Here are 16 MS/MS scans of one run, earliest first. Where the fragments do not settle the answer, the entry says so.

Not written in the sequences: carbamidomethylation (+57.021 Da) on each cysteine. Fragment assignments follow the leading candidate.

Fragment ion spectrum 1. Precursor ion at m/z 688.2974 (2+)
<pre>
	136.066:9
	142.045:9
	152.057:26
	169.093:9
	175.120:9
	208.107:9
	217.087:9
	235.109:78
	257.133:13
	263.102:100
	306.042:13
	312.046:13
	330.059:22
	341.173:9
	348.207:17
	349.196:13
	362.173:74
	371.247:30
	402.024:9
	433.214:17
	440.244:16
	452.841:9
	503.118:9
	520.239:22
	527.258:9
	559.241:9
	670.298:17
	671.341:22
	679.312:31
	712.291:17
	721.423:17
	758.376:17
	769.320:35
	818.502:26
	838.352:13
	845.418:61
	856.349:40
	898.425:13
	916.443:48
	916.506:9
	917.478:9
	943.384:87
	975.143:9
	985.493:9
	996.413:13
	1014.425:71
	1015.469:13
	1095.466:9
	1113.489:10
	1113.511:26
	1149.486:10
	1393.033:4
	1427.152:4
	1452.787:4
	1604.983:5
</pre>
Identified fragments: 175.120 (y1); 235.109 (a2); 263.102 (b2); 362.173 (b3); 371.247 (y3); 433.214 (b4); 520.239 (b5); 671.341 (y7-98); 712.291 (y6); 758.376 (y8-98); 769.320 (y7); 838.352 (b9); 845.418 (y9-98); 856.349 (y8); 916.443 (y10-98); 943.384 (y9); 996.413 (y10-18); 1014.425 (y10); 1095.466 (y11-18); 1113.489 (y11)
Best hit: DFVASSGSSS(ph)PVR
Probability: 0.80
Other possibilities: DFVASSGSS(ph)SPVR (confidence 0.10); DFVASSGS(ph)SSPVR (confidence 0.05)
The doubt is over which residue is modified.
Measured neutral mass: 1374.580 Da

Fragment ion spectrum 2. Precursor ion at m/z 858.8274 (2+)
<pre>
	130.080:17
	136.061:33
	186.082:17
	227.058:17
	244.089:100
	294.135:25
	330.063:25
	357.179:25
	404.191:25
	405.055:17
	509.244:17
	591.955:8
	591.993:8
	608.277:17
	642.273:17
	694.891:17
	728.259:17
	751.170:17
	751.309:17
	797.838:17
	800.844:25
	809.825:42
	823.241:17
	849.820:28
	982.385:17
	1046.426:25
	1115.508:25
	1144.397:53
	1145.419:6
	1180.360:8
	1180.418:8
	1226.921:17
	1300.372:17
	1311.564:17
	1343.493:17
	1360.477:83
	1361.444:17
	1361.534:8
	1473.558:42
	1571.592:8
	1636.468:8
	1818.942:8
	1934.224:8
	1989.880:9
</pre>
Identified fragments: 244.089 (b2); 357.179 (b3); 509.244 (y4); 642.273 (b6-18); 809.825 (precursor-98^2); 849.820 (precursor-18^2); 1046.426 (y9-98); 1144.397 (y9); 1360.477 (y11); 1473.558 (y12)
Best hit: DQLSESM(ox)S(ph)FSSQM(ox)K
Probability: 0.40
Other possibilities: DQLSESM(ox)SFS(ph)SQM(ox)K (confidence 0.35); DQLSES(ph)M(ox)SFSSQM(ox)K (confidence 0.10); DQLSESM(ox)SFSS(ph)QM(ox)K (confidence 0.05)
The doubt is over which residue is modified.
Measured neutral mass: 1715.640 Da

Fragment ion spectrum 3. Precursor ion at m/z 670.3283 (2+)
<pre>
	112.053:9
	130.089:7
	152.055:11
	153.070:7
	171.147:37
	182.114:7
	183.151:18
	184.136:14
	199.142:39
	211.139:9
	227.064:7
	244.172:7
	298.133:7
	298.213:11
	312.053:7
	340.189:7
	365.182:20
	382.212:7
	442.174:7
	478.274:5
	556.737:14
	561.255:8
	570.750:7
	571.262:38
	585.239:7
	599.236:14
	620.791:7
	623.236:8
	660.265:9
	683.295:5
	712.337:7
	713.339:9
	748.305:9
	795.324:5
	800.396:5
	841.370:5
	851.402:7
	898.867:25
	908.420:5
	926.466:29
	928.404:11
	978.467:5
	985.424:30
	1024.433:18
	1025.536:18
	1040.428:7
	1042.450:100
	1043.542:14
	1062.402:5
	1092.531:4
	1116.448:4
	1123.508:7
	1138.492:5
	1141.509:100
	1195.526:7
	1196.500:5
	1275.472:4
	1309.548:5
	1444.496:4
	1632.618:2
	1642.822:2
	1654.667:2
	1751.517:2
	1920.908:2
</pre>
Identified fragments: 171.147 (a2); 199.142 (b2); 298.213 (b3); 571.262 (y11^2); 599.236 (y5); 620.791 (y12^2); 712.337 (y6); 841.370 (y7); 928.404 (y8); 985.424 (y9); 1024.433 (y10-18); 1042.450 (y10); 1043.542 (y11-98); 1123.508 (y11-18); 1141.509 (y11)
Best hit: VVVGGSELTSS(ph)PK
Probability: 0.65
Other possibilities: VVVGGSELTS(ph)SPK (confidence 0.20); VVVGGSELT(ph)SSPK (confidence 0.15)
The doubt is over which residue is modified.
Measured neutral mass: 1338.642 Da

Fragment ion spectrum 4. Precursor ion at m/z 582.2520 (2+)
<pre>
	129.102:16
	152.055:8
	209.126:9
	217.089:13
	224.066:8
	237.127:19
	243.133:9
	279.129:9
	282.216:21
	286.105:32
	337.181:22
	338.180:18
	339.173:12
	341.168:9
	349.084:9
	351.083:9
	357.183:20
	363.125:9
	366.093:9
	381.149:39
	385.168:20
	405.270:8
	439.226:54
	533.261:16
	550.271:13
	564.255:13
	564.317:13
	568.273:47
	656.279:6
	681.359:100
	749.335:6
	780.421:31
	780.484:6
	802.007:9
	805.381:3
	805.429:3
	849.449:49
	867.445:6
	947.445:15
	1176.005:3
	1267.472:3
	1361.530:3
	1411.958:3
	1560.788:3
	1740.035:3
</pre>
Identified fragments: 243.133 (internal IE); 286.105 (b3-98); 338.180 (y2); 385.168 (b4-98); 439.226 (y3); 533.261 (precursor-98^2); 550.271 (y4-18); 568.273 (y4); 681.359 (y5); 780.421 (y6); 849.449 (y7-18); 867.445 (y7)
Best hit: S(ph)ESVIETYR
Probability: 0.65
Other possibilities: SES(ph)VIETYR (confidence 0.35)
The doubt is over which residue is modified.
Measured neutral mass: 1162.489 Da

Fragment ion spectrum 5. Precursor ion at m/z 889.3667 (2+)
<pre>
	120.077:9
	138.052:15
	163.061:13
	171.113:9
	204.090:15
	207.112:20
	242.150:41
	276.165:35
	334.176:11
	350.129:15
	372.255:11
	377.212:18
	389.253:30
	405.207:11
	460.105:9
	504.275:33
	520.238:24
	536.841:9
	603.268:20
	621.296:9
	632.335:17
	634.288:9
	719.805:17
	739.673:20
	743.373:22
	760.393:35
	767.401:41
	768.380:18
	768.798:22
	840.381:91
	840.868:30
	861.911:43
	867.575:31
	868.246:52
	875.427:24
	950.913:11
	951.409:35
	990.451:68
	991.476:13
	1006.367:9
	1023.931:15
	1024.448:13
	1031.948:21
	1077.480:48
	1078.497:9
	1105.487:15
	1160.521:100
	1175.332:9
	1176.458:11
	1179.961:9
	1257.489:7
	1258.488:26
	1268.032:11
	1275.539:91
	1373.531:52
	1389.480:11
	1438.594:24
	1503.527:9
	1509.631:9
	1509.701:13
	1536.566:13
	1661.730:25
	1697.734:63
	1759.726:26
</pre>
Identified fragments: 171.113 (b2); 242.150 (b3); 276.165 (y2); 389.253 (y3); 405.207 (b4); 504.275 (y4); 520.238 (b5); 603.268 (b6-98); 632.335 (y5); 719.805 (y12-98^2); 743.373 (y6-17); 760.393 (y6); 768.798 (y12^2); 840.381 (precursor-98^2); 875.427 (y7); 990.451 (y8); 1077.480 (y9); 1160.521 (y10-98); 1176.458 (b11-98); 1258.488 (y10); 1275.539 (y11-98); 1373.531 (y11); 1389.480 (b12); 1438.594 (y12-98); 1509.631 (y13-98); 1536.566 (y12)
Best hit: GLAYDT(ph)SDDQQDITR
Probability: 0.85
Other possibilities: GLAYDTS(ph)DDQQDITR (confidence 0.15)
The doubt is over which residue is modified.
PTMs: phosphorylation on T6; Theoretical neutral mass: 1776.7204 Da; Mass error: -0.8 ppm; Explained intensity: 55%; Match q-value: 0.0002; Measured neutral mass: 1776.719 Da

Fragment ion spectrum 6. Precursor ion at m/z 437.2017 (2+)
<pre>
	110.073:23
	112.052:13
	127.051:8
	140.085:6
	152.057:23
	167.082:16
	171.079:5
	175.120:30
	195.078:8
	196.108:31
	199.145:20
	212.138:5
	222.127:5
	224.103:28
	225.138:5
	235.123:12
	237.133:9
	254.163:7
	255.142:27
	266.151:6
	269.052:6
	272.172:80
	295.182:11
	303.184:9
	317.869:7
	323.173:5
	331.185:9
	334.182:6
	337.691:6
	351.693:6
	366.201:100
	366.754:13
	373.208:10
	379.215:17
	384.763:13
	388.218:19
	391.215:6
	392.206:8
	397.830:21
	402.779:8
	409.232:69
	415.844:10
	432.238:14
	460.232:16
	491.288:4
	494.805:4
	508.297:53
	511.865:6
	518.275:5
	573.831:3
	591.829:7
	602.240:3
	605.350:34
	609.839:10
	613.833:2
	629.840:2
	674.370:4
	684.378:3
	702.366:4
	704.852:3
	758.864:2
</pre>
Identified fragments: 110.073 (H immonium); 171.079 (b2-98); 175.120 (y1); 254.163 (y2-18); 255.142 (y2-17); 269.052 (b2); 272.172 (y2); 303.184 (y5^2); 337.691 (y6-98^2); 388.218 (precursor-98^2); 392.206 (y3-17); 409.232 (y3); 508.297 (y4); 602.240 (b5); 605.350 (y5); 674.370 (y6-98)
Best hit: TS(ph)PVHPR
Probability: 0.98
PTMs: phosphorylation on S2; Theoretical neutral mass: 872.3906 Da; Mass error: -2.0 ppm; Explained intensity: 42%; Measured neutral mass: 872.389 Da

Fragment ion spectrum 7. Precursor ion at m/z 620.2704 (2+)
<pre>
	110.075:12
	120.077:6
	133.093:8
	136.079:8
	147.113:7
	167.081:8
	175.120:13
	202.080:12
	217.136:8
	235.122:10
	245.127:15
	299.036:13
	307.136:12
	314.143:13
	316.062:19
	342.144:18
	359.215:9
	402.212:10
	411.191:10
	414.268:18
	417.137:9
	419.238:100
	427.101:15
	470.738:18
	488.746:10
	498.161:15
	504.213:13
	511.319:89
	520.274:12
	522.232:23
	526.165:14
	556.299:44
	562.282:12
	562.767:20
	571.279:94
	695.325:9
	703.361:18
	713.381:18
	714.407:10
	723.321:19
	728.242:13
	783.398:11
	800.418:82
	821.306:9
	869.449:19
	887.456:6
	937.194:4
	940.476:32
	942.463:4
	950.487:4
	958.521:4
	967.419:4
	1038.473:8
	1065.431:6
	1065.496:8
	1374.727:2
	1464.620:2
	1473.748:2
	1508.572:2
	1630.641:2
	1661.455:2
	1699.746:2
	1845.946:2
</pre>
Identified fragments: 175.120 (y1); 202.080 (b2); 245.127 (a3); 342.144 (b4-98); 402.212 (y3-17); 419.238 (y3); 470.738 (y8-98^2); 556.299 (y4); 571.279 (precursor-98^2); 703.361 (y5); 723.321 (b7-98); 783.398 (y6-17); 800.418 (y6); 821.306 (b7); 869.449 (y7-98); 940.476 (y8-98); 967.419 (y7); 1038.473 (y8); 1065.431 (b9)
Best hit: SNAS(ph)PFHPFR
Probability: 0.99
PTMs: phosphorylation on S4; Theoretical neutral mass: 1238.5234 Da; Mass error: +2.3 ppm; Explained intensity: 52%; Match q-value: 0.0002; Measured neutral mass: 1238.526 Da

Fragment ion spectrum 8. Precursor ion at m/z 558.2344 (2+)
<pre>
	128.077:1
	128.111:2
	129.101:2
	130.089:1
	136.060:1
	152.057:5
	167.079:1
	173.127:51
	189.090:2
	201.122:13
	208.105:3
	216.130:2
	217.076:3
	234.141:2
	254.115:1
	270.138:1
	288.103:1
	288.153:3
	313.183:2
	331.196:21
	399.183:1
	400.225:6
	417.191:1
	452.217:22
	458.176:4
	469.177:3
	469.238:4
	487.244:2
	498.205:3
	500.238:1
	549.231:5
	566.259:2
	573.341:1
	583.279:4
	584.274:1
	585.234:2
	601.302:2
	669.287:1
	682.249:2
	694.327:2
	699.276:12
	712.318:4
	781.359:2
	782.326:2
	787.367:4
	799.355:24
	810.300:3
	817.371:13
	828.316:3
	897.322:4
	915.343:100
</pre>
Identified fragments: 129.101 (y1-18); 130.089 (y1-17); 173.127 (a2); 201.122 (b2); 234.141 (y2); 288.153 (b3); 313.183 (y3-18); 331.196 (y3); 399.183 (b4-18); 400.225 (y4-98); 417.191 (b4); 458.176 (y8^2); 487.244 (y5-98); 498.205 (y4); 549.231 (precursor-18^2); 585.234 (y5); 601.302 (y6-98); 682.249 (y6-17); 699.276 (y6); 810.300 (y7-18); 817.371 (y8-98); 828.316 (y7); 897.322 (y8-18); 915.343 (y8)
Best hit: SLSENSS(ph)PSK
Probability: 0.95
PTMs: phosphorylation on S7; Theoretical neutral mass: 1114.4543 Da; Mass error: -0.1 ppm; Explained intensity: 72%; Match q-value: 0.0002; Measured neutral mass: 1114.454 Da

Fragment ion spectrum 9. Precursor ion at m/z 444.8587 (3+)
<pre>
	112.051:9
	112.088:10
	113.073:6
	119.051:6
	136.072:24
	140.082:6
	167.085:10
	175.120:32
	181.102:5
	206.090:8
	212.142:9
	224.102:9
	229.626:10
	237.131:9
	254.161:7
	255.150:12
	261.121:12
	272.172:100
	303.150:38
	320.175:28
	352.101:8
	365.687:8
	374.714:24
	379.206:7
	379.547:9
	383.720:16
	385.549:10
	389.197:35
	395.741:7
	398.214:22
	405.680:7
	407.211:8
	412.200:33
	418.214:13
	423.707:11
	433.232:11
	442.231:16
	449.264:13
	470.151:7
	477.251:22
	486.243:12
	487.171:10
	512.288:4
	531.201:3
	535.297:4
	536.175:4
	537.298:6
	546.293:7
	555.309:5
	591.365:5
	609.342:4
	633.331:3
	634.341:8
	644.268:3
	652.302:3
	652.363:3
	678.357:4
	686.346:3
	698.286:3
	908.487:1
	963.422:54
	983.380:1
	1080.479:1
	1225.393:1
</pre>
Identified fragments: 112.088 (R-17 immonium); 175.120 (y1); 254.161 (y2-18); 255.150 (y2-17); 272.172 (y2); 303.150 (b2-17); 320.175 (b2); 374.714 (y7-98^2); 389.197 (b3-98); 398.214 (y4-98); 412.200 (precursor-98^3); 423.707 (y7^2); 470.151 (b3-17); 486.243 (b4-98); 487.171 (b3); 531.201 (b8^2); 652.302 (y5); 963.422 (b8-98)
Best hit: YRS(ph)PPRGS(ph)PR
Probability: 0.99
PTMs: phosphorylation on S3 and phosphorylation on S8; Theoretical neutral mass: 1331.5537 Da; Mass error: +0.4 ppm; Explained intensity: 56%; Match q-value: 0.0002; Measured neutral mass: 1331.554 Da

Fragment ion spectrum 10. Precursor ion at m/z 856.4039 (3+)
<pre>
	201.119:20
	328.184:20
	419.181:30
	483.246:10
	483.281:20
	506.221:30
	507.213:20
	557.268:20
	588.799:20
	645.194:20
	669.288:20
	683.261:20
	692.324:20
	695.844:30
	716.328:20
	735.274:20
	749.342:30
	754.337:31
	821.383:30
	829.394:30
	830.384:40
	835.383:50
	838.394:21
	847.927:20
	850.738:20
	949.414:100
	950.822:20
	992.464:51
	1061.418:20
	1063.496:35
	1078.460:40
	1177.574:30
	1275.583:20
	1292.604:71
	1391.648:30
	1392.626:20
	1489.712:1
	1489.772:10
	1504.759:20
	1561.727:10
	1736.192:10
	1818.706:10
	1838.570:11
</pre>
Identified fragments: 419.181 (y3); 506.221 (y4); 588.799 (b12^2); 695.844 (b14^2); 835.383 (y7); 850.738 (precursor-17^3); 949.414 (y8); 992.464 (b10); 1061.418 (y9-17); 1063.496 (b11); 1078.460 (y9); 1391.648 (y12); 1489.712 (b15)
Best hit: RLS(ph)PGSSVGAAIVDVENSLESDER
Probability: 0.55
Other possibilities: RLSPGSS(ph)VGAAIVDVENSLESDER (confidence 0.15); RLSPGS(ph)SVGAAIVDVENSLESDER (confidence 0.15)
The doubt is over which residue is modified.
Measured neutral mass: 2566.190 Da

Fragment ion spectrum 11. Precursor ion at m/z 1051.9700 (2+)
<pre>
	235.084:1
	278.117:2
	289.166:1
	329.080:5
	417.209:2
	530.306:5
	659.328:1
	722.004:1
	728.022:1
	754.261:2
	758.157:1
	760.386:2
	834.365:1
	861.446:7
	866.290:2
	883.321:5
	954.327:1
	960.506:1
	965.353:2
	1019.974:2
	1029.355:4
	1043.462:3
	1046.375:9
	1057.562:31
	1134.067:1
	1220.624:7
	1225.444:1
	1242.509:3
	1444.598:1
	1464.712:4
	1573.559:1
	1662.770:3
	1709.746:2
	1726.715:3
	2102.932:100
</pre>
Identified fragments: 278.117 (b2); 289.166 (y2); 530.306 (y4); 754.261 (b6); 760.386 (y6); 861.446 (y7); 866.290 (b7-17); 883.321 (b7); 960.506 (y8); 1019.974 (precursor-64^2); 1029.355 (b8-17); 1043.462 (precursor-17^2); 1046.375 (b8); 1057.562 (y9); 1220.624 (y10); 1242.509 (b10); 1444.598 (b12); 1464.712 (y12); 1662.770 (y14-64); 1709.746 (y14-17); 2102.932 (precursor)
Best hit: NYVDM(ox)DEYPVTTELQNR
Probability: 0.99
PTMs: oxidation on M5; Theoretical neutral mass: 2101.9262 Da; Mass error: -0.4 ppm; Explained intensity: 89%; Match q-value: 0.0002; Measured neutral mass: 2101.925 Da

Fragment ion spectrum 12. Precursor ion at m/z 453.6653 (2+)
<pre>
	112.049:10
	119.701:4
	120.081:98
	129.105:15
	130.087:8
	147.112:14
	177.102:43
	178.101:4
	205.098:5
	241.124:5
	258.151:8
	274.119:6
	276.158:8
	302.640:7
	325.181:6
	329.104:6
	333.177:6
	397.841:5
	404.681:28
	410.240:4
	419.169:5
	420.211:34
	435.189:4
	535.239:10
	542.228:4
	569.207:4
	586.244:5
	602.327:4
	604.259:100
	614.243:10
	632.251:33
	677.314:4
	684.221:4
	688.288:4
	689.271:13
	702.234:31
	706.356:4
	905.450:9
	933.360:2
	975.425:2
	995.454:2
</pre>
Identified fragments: 120.081 (F immonium); 130.087 (y1-17); 147.112 (y1); 177.102 (a2); 205.098 (b2); 274.119 (b3-98); 276.158 (y2); 333.177 (y3); 404.681 (precursor-98^2); 420.211 (y4); 535.239 (y5); 604.259 (y6-98); 684.221 (y6-18); 702.234 (y6)
Best hit: GFS(ph)DSGEK
Probability: 0.99
PTMs: phosphorylation on S3; Theoretical neutral mass: 905.3168 Da; Mass error: -0.8 ppm; Explained intensity: 68%; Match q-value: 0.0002; Measured neutral mass: 905.316 Da

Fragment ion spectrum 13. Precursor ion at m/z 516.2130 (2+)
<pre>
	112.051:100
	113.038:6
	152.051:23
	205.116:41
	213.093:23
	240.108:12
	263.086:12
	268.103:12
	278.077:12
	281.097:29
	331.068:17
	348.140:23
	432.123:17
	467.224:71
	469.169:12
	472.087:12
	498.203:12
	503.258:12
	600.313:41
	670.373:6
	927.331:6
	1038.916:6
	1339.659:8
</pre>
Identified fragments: 331.068 (b2); 432.123 (b3); 467.224 (precursor-98^2); 503.258 (y4); 600.313 (y5)
Best hit: SY(ph)TPEQAR
Probability: 0.75
Other possibilities: S(ph)YTPEQAR (confidence 0.15)
The doubt is over which residue is modified.
Measured neutral mass: 1030.411 Da

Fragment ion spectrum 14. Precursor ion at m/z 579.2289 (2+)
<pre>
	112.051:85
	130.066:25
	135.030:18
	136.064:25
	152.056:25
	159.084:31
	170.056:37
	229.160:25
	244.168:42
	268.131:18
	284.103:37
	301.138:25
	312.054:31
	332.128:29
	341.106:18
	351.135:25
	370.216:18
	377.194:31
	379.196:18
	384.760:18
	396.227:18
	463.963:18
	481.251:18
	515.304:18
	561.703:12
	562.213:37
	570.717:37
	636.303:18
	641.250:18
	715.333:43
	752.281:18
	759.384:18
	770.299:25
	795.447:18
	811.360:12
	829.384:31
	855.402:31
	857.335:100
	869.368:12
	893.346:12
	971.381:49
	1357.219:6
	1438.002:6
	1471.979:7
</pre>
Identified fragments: 244.168 (y2); 284.103 (b2-17); 570.717 (precursor-17^2); 641.250 (y5); 770.299 (y6); 857.335 (y7); 971.381 (y8)
Best hit: WNSEETS(ph)PK
Probability: 0.90
Other possibilities: WNSEET(ph)SPK (confidence 0.10)
The doubt is over which residue is modified.
PTMs: phosphorylation on S7; Theoretical neutral mass: 1156.4438 Da; Mass error: -0.5 ppm; Explained intensity: 26%; Measured neutral mass: 1156.443 Da

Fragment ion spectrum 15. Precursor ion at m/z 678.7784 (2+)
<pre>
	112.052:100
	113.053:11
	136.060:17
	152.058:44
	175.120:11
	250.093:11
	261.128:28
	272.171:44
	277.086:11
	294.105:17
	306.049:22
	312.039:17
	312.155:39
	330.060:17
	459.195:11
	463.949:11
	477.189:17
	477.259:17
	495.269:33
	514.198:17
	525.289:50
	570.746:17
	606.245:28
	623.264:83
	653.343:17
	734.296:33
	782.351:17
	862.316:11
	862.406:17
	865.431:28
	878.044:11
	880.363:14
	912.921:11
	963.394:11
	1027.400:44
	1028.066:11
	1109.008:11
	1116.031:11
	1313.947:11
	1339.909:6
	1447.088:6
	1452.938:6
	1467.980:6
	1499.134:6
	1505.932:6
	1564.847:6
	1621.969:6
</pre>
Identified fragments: 175.120 (y1); 272.171 (y2); 312.155 (b3-18); 459.195 (b4-18); 514.198 (y8^2); 525.289 (y5-98); 570.746 (y9^2); 606.245 (b5); 623.264 (y5); 653.343 (y6-98); 734.296 (b6); 880.363 (y7); 963.394 (y8-64); 1027.400 (y8)
Best hit: DTIM(ox)EQPSS(ph)PR
Probability: 0.90
Other possibilities: DTIM(ox)EQPS(ph)SPR (confidence 0.05)
The doubt is over which residue is modified.
PTMs: oxidation on M4 and phosphorylation on S9; Theoretical neutral mass: 1355.5428 Da; Mass error: -0.4 ppm; Explained intensity: 43%; Measured neutral mass: 1355.542 Da

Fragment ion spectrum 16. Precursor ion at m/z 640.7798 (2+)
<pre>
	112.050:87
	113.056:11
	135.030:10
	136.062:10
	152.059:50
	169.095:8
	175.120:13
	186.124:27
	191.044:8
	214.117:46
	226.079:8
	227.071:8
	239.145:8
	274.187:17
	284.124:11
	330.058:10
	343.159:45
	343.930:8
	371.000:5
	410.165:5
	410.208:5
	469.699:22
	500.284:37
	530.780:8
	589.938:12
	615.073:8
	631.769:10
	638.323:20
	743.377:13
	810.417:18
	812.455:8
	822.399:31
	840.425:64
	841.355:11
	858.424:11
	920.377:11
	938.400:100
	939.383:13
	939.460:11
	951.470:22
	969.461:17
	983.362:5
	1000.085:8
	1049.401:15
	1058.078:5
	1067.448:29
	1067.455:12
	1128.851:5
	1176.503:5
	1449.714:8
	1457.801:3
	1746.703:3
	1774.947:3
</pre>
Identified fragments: 175.120 (y1); 186.124 (a2); 214.117 (b2); 274.187 (y2); 343.159 (b3); 469.699 (y8^2); 500.284 (y4); 631.769 (precursor-18^2); 743.377 (y7-98); 840.425 (y8-98); 841.355 (y7); 920.377 (y8-18); 938.400 (y8); 969.461 (y9-98); 1067.448 (y9)
Best hit: NVEPSSS(ph)PEVR
Probability: 0.80
Other possibilities: NVEPSS(ph)SPEVR (confidence 0.15); NVEPS(ph)SSPEVR (confidence 0.05)
The doubt is over which residue is modified.
Measured neutral mass: 1279.545 Da

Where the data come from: Species of origin: Arabidopsis thaliana. Proteins were cut into peptides with trypsin. The data come from TripleTOF 5600.